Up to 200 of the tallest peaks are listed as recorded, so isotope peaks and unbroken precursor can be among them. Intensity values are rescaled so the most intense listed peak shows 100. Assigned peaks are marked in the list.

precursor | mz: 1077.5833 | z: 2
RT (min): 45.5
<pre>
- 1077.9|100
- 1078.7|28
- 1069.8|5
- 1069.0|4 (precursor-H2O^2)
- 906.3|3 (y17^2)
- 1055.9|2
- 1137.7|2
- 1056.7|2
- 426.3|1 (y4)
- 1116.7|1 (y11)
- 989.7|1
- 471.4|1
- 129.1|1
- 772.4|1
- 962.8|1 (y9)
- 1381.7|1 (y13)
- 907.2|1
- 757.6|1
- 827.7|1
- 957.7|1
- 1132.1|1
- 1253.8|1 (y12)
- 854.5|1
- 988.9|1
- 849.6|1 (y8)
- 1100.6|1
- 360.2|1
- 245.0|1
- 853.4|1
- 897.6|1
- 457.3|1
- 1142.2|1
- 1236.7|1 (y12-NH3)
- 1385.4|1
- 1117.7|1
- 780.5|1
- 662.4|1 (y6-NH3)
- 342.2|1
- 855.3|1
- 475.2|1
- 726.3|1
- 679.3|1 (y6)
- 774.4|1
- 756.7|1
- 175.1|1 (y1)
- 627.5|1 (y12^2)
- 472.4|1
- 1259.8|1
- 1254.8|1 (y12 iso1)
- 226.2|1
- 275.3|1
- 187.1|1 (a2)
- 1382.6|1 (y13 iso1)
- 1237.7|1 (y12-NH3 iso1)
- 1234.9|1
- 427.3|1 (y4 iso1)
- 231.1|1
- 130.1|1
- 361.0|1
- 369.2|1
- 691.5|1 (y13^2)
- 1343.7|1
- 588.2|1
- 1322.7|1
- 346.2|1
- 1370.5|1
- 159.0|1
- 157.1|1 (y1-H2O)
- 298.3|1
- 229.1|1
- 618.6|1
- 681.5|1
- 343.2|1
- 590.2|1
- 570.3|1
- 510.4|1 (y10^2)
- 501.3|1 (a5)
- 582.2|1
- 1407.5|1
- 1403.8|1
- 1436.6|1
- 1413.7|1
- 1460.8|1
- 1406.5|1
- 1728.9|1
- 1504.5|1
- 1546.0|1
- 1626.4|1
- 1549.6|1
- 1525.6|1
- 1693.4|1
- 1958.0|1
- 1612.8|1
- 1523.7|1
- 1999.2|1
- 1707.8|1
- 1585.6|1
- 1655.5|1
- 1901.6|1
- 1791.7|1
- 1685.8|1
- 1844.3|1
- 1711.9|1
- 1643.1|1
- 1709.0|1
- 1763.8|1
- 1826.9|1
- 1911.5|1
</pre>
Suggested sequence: TLEGQLMQHPGLGIPRPGPR
Confidence: 0.98
Modified residues: none; Precursor error: -0.3 ppm; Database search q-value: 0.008; Protein: Unconventional myosin-XVIIIa (Myo18a, Q9JMH9); Location: 171-190

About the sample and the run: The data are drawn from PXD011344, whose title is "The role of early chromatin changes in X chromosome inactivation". The sample under study is from Mus musculus. Recorded for this sample: strain: TX1072 female embryonic stem cell line or derived clone; material: embryonic stem cell nuclear extract; extract: anti-FLAG immunoprecipitation, on-bead digest. Digested with trypsin. Acquisition: HCD on Orbitrap Fusion. The fragment scans are low resolution (about ±0.5 m/z).